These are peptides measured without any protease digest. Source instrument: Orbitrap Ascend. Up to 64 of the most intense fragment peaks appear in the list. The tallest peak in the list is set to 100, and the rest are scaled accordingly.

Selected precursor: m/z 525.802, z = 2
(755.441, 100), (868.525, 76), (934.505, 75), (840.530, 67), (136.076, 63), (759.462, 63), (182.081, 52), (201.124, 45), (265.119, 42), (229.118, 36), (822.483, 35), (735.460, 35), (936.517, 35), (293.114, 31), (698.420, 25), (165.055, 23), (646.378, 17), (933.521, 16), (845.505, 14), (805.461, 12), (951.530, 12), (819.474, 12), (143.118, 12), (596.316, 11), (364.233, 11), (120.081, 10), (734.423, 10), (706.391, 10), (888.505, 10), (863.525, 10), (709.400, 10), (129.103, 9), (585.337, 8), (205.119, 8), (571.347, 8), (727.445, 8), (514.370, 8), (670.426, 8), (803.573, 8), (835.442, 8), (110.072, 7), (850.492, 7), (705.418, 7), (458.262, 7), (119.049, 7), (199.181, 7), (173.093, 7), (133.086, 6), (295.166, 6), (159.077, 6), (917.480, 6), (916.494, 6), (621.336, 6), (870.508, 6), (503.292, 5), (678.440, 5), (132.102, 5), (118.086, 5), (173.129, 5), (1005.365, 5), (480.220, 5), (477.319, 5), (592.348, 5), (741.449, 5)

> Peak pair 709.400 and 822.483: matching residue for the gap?
They sit 113.083 apart, and that matches leucine or isoleucine (L/I) (residue mass 113.084).

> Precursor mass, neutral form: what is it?
Using (m/z − 1.00728) × 2, the mass is 1049.589 Da.

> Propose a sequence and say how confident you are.
VELLHLNNV (99%)

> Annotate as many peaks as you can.
110.072 imm(H); 118.086 y1+; 201.124 a2+; 229.118 b2+; 364.233 LLH internal; 458.262 b8-H2O++; 477.319 LLHL internal; 592.348 b5+; 596.316 y5+; 709.400 y6+; 805.461 y7-NH3+; 819.474 b7+; 822.483 y7+; 916.494 b8-NH3+; 933.521 b8+; 934.505 y8-NH3+; 951.530 y8+
Another precursor seems to contribute: ISDRLIGIY (2+, m/z 525.30): 182.081 y1+; 295.166 y2+; 585.337 b5+; 698.420 b6+; 755.441 b7+; 868.525 b8+; 936.517 y8+